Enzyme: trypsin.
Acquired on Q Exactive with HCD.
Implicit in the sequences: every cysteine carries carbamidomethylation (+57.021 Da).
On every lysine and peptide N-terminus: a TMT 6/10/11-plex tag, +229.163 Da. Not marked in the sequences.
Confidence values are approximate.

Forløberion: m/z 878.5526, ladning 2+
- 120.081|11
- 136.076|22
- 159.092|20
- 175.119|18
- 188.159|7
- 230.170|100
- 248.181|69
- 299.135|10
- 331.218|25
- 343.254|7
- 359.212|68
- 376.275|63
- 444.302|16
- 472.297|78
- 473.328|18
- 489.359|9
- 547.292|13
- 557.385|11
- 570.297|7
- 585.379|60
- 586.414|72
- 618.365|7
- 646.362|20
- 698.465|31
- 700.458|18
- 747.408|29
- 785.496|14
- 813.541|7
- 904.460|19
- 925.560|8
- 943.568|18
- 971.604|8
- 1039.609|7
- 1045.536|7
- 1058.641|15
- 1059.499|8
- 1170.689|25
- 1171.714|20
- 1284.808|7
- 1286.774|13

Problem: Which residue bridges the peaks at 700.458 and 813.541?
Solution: The interval measures 113.083 and matches leucine or isoleucine (L/I), residue mass 113.084.

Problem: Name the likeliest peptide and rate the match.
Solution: ELILSGTLNPIK (0.99)

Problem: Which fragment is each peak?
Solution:
- 230.170: tag ion
- 472.297: b2+
- 586.414: y3+
- 359.212: b1+
- 376.275: y1+
- 585.379: b3+
- 698.465: b4+
- 1170.689: b9+
- 331.218: a1+
- 1171.714: y9+
- 943.568: b7+
- 700.458: y4+
- 444.302: a2+
- 1058.641: y8+
- 785.496: b5+
- 557.385: a3+
- 489.359: y2+
- 925.560: b7-H2O+
- 971.604: y7+
- 1284.808: y10+
- 813.541: y5+